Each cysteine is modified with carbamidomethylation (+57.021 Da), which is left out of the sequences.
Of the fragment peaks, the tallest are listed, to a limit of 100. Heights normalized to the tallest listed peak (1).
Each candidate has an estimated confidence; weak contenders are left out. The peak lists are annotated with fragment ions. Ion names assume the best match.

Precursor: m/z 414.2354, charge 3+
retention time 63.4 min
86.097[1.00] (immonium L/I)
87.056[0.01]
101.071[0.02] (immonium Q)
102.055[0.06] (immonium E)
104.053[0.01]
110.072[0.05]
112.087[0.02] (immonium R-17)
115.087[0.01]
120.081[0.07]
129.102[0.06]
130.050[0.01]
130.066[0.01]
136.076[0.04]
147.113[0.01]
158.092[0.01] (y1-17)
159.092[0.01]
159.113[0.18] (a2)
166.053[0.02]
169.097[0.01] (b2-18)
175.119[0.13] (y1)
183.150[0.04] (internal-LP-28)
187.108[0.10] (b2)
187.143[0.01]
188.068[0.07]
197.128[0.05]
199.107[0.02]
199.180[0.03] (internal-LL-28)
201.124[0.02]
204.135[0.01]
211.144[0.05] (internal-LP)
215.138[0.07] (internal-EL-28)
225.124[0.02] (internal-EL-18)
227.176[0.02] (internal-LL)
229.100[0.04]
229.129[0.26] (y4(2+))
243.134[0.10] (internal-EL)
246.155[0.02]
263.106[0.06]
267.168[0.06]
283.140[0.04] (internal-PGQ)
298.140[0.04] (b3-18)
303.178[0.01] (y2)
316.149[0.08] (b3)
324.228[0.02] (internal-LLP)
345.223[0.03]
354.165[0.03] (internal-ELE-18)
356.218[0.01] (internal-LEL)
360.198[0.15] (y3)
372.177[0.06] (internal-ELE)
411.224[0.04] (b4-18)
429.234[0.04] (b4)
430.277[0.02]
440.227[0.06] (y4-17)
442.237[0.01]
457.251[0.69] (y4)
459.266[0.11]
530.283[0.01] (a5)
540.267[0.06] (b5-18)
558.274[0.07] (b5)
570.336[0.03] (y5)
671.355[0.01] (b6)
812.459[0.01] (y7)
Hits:
  SVELELLPGQR: 99%
PTMs: none | Molecular formula: C54H93N15O18 | Error: +1.7 ppm | Explained intensity: 81% | Backbone bonds with an ion: 9 of 10 | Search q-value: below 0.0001 | Source protein: DNA-directed RNA polymerase subunit beta (rpoB, Q1D7U3) | Residues: 261-271 | Protein's organism: Myxococcus xanthus | Neutral mass: 1239.684 Da

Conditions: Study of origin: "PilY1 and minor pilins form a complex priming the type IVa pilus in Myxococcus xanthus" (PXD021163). Material from Myxococcus xanthus DK 1622 was analysed. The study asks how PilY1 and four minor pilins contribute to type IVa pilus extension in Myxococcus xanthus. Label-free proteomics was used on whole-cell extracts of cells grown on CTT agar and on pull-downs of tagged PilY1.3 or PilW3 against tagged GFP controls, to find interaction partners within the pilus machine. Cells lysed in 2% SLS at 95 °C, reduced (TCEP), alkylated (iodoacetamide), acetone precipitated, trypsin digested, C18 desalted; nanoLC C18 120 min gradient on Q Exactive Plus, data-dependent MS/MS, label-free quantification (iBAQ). Recorded for this sample: strain: DK1622 derivative. Enzymatic digestion was performed using trypsin.